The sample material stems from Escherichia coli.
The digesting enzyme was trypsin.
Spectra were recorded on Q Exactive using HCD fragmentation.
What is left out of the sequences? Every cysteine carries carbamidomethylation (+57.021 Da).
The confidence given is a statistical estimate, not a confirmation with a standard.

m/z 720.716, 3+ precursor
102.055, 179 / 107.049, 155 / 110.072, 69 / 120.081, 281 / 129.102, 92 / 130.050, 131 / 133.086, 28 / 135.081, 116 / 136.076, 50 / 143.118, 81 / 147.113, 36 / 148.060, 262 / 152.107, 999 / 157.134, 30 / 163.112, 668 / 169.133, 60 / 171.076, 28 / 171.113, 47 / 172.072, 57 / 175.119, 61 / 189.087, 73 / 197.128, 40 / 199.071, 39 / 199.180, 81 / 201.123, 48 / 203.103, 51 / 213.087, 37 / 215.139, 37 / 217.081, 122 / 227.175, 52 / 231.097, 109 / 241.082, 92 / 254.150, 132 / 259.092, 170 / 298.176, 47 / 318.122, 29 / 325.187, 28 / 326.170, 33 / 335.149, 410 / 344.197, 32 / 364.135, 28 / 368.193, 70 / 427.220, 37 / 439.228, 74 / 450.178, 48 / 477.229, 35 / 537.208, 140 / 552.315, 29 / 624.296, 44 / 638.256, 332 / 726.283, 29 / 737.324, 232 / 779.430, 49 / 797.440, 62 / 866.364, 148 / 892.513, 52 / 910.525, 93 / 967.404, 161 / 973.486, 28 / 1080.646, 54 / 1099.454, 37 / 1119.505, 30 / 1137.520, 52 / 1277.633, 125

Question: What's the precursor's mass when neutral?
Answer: 2159.126 Da, where the mass equals 3 times (m/z − 1.00728).

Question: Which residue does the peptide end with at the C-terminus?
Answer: It is arginine (R).

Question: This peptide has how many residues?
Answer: Number of residues: 19.

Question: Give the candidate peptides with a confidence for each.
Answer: LLTK(+68.03)ESGLLGLTEVTSDCR
ID confidence: 90%

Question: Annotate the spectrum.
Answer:
* 102.06 = E immonium
* 175.12 = y(1)
* 199.18 = a(2)
* 217.08 = y(3)-NH3^2
* 227.18 = b(2)
* 318.12 = y(2)-NH3
* 335.15 = y(2)
* 427.22 = internal-TK(+68.03)E
* 450.18 = y(3)
* 537.21 = y(4)
* 638.26 = y(5)
* 737.32 = y(6)
* 779.43 = b(7)-H2O
* 797.44 = b(7)
* 866.36 = y(7)
* 892.51 = b(8)-H2O
* 910.53 = b(8)
* 1119.51 = y(10)-H2O
* 1137.52 = y(10)

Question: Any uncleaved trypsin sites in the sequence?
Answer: It has none.

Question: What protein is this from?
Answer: Acetate kinase (ackA, P0A6A5), residues 269 to 287.

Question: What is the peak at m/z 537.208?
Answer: Ion: y(4). m/z: 537.208. Corresponds to the last 4 residues (SDCR), charge 1+.

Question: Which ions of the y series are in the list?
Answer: y1, y2, y3, y4, y5, y6, y7 and y10.